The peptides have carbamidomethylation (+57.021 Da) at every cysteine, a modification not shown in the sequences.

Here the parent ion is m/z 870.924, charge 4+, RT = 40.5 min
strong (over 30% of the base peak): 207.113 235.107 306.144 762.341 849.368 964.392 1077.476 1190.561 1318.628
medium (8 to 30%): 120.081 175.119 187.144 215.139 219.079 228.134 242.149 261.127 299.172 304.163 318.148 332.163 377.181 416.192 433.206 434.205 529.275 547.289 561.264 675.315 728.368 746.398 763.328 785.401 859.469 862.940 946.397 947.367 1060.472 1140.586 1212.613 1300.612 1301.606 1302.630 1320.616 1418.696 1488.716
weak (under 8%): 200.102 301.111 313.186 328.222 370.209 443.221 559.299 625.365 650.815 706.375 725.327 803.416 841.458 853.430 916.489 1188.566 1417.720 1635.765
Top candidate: SFAAGIQALGGTNINDAMLM[Oxidation]AVQLLDSSNQEER
Reliability: 75%
Also possible: SFAAGIQALGGTNINDAM[Oxidation]LMAVQLLDSSNQEER, 25%
Ions assigned (top candidate):
mz,ion
175.12,y1
304.16,y2
433.21,y3
561.26,y4
675.32,y5
762.34,y6
849.37,y7
964.39,y8
1077.48,y9
1190.56,y10
1318.63,y11
1417.72,y12
1488.72,y13
1635.77,y14
235.11,b2
306.14,b3
377.18,b4
434.21,b5
547.29,b6
746.40,b8
859.47,b9
916.49,b10
946.40,y8-H2O
947.37,y8-NH3
1060.47,y9-NH3
1300.61,y11-H2O
1301.61,y11-NH3
650.82,y11-H2O 2+
1302.63,y24-H2O 2+
416.19,b5-H2O
529.28,b6-H2O
728.37,b8-H2O
841.46,b9-H2O
207.11,a2
200.10,int(QA)
219.08,int(M[Oxidation]A)
228.13,int(NI)
242.15,int(IQ)
261.13,int(LM[Oxidation])
299.17,int(GIQ)
313.19,int(IQA)
318.15,int(M[Oxidation]AV)
332.16,int(LM[Oxidation]A)
370.21,int(AGIQ)
120.08,F immonium

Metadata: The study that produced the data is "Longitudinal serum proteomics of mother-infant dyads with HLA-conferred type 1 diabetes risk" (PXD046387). Sample organism: Homo sapiens. Sample details: material: serum; clinical group: HLA-conferred type 1 diabetes risk; time: time of delivery. The digesting enzyme was trypsin. Mass spectrometer: Q Exactive HF. Fragmentation method: HCD.